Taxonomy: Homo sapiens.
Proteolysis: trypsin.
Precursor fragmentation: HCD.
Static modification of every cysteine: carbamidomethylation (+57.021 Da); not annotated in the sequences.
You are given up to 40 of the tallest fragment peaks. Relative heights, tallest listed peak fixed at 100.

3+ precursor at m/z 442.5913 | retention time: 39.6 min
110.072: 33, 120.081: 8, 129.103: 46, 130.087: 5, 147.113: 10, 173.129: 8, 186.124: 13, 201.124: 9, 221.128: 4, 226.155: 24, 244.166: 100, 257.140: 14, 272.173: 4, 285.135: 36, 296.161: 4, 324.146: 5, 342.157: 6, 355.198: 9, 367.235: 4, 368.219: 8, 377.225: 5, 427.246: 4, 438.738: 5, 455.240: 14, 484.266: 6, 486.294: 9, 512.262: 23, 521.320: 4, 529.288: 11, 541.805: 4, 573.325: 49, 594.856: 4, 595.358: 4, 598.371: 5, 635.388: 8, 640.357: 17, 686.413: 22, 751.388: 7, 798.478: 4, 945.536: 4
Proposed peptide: HFGLGKLSLEPK (99%)
Elemental formula: C62H100N16O16
Error: +1.3 ppm
Share of listed intensity explained: 89%
Cleavages seen: 10 of 11
Protein match: Cytochrome P450 2U1 (CYP2U1, Q7Z449)
Residues: 187-198
Residues whose order the peaks leave open: L9-E10
Peak labels: 147.11: y1+; 244.17: y2+; 486.29: y4+; 573.33: y5+; 686.41: y6+; 521.32: y10++; 594.86: y11++; 285.14: b2+; 342.16: b3+; 455.24: b4+; 512.26: b5+; 640.36: b6+; 377.23: b7++; 541.81: b10++; 129.10: y1-H2O+; 130.09: y1-NH3+; 226.16: y2-H2O+; 355.20: y3-H2O+; 324.15: b3-H2O+; 368.22: b7-H2O++; 257.14: a2+; 427.25: a4+; 484.27: a5+; 173.13: int. LS-CO; 186.12: int. GK; 201.12: int. LS; 110.07: immonium H; 120.08: immonium F; 595.36: y11++ 13C